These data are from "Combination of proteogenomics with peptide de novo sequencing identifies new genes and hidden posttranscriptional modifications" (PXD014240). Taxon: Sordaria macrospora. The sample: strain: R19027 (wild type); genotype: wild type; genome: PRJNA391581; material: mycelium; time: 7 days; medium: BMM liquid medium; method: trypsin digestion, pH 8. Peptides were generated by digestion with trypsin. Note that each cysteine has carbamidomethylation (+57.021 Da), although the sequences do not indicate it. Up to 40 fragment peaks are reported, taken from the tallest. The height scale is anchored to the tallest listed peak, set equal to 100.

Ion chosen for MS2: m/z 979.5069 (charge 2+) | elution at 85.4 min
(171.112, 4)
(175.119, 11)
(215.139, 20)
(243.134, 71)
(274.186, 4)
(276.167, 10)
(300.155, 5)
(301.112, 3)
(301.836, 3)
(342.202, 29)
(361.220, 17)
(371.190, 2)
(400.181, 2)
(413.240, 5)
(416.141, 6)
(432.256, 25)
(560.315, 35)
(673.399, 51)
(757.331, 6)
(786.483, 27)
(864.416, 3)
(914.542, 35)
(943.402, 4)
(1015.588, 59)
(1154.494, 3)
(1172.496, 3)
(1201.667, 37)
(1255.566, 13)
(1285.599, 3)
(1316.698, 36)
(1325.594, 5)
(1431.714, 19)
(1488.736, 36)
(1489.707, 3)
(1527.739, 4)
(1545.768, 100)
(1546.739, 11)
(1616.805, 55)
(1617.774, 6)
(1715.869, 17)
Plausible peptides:
1) IEVAGGDDWTQILQASVR (near certain, 99%)
Molecular formula: C85H136N24O29
Precursor mass error: +4.5 ppm
Intensity explained: 90%
Source protein: Peptidase S59 domain-containing protein (SMACR_03414, A0A8S8ZGR2)
Protein's organism: Sordaria macrospora
Measured neutral mass: 1956.999 Da
Stretches of unproven order: I1-E2
Ions assigned: 171.112 is VA internal, 175.119 is y1, 215.139 is a2, 243.134 is b2, 274.186 is y2, 300.155 is EVA internal, 301.112 is AGGD internal, 342.202 is b3, 361.220 is y3, 413.240 is b4, 432.256 is y4, 560.315 is y5, 673.399 is y6, 757.331 is b8, 786.483 is y7, 914.542 is y8, 1015.588 is y9, 1201.667 is y10, 1285.599 is b12, 1316.698 is y11, 1431.714 is y12, 1488.736 is y13, 1545.768 is y14, 1616.805 is y15, 1715.869 is y16